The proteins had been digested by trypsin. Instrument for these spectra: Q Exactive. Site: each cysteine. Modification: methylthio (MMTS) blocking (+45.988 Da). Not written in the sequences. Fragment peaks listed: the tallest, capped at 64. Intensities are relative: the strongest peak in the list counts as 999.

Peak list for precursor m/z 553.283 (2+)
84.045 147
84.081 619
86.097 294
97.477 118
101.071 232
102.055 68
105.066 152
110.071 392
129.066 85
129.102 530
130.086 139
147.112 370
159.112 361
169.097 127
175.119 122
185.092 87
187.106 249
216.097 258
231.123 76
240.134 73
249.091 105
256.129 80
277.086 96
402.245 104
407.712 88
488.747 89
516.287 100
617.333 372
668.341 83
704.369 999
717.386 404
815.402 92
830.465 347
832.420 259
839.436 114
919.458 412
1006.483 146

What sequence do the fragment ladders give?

The precursor m/z of 553.283 at charge 2+ translates to a neutral mass of 1104.551 Da.

y series (read from the C-terminus; start 19.018, water plus a proton):
y1 175.119: +156.101 = R
y3 402.245: +227.126 = a gap that fits A + R, or L/I + N, or Q + V (order open)
y4 516.287: +114.042 = N
y5 617.333: +101.046 = T
y6 704.369: +87.036 = S
y7 832.420: +128.051 = Q
y8 919.458: +87.038 = S
y9 1006.483: +87.025 = S
From the final y ion to the whole peptide (MH+): 99.08 = V

Together the steps give VSSQSTN[227.126 Da]R, with each open stretch written as its mass.

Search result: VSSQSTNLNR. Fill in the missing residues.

227.126 Da is LN, whose residues add up to 227.127.
Total: 1104.552 Da calculated, 1104.551 Da from the precursor.

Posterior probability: 99%
Interpreted peaks:
m/z 84.045: immonium Q-NH3
m/z 86.097: immonium L/I
m/z 101.071: immonium Q
m/z 159.112: a2
m/z 169.097: b2-H2O
m/z 175.119: y1
m/z 187.106: b2
m/z 216.097: int SQ
m/z 256.129: b3-H2O
m/z 402.245: y3
m/z 407.712: y7-H2O++
m/z 516.287: y4
m/z 617.333: y5
m/z 704.369: y6
m/z 815.402: y7-NH3
m/z 832.420: y7
m/z 919.458: y8
m/z 1006.483: y9